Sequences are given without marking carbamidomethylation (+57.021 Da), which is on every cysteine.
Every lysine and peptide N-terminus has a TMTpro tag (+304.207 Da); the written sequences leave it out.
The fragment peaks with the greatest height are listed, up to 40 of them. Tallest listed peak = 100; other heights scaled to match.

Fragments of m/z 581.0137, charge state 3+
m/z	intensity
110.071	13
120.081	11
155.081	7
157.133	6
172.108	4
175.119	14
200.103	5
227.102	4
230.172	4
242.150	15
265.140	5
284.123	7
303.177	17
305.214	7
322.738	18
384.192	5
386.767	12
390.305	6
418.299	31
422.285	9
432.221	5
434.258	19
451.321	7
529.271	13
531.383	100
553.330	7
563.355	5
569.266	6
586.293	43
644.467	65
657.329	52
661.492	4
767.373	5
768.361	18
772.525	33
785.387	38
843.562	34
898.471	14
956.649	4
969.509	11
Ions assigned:
175.119 → y1
303.177 → y3
432.221 → y4
529.271 → y5
265.140 → y5^2+
586.293 → y6
657.329 → y7
785.387 → y8
898.471 → y9
969.509 → y10
418.299 → b1
531.383 → b2
644.467 → b3
772.525 → b4
843.562 → b5
956.649 → b6
569.266 → y6-17
767.373 → y8-18
768.361 → y8-17
384.192 → y8-18^2+
390.305 → a1
155.081 → int GP
172.108 → int QA-28
200.103 → int QA
227.102 → int PE
242.150 → int LQ
284.123 → int GPE
305.214 → whole tag
Peptide call: LLLQALQAGPEGAR
Match probability: 99%
Close rivals: none
Chemical formula: C71[13C]7H134N20[15N]2O22
Monoisotopic mass: 1740.0219 Da
Cleavages seen: 12 of 13
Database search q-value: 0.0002
Observed mass: 1740.019 Da

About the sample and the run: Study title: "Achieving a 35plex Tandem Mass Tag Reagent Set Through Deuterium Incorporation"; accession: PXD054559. Sample origin: Homo sapiens. Conditions of this sample: material: cells. For digestion, trypsin was used. Peptides were fragmented with HCD.